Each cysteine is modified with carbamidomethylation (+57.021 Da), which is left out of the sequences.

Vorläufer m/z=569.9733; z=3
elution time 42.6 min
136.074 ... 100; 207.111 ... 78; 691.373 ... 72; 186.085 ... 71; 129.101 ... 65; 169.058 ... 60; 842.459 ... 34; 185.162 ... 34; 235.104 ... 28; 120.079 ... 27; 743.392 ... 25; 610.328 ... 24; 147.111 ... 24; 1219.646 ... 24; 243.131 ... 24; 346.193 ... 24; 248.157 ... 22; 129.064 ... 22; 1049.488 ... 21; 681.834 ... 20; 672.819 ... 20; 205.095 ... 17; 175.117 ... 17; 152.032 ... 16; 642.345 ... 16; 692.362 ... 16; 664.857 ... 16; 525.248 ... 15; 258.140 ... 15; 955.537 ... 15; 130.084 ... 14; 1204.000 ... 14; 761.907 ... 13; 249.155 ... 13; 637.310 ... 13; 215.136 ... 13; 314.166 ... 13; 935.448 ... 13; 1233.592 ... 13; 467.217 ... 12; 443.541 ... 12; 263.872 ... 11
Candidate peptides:
1. GQFGVTYLVTHKETK (very high, 99%)
Backbone bonds with an ion: 8 of 14; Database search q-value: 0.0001; Order not fixed by the main ion series: G1-Q2, F3-V5, T6-Y7, H11-E13
Marked peaks: y1 = 147.111 | y2 = 248.157 | y5 = 642.345 | y6 = 743.392 | y7 = 842.459 | y8 = 955.537 | y10 = 1219.646 | y10++ = 610.328 | y13++ = 761.907 | b2 = 186.085 | y1-H2O = 129.101 | y1-NH3 = 130.084 | b2-NH3 = 169.058 | int. FG = 205.095 | int. KE = 258.140 | imm(F) = 120.079 | imm(Y) = 136.074

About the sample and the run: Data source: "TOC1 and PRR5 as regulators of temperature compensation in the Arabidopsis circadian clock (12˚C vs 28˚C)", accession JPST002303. Organism: Arabidopsis thaliana. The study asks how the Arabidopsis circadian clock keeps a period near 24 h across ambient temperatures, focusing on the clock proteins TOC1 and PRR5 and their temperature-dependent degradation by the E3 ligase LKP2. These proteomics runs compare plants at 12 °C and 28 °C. The digestion used trypsin. Instrument: Orbitrap Exploris 480 (fragmentation by HCD).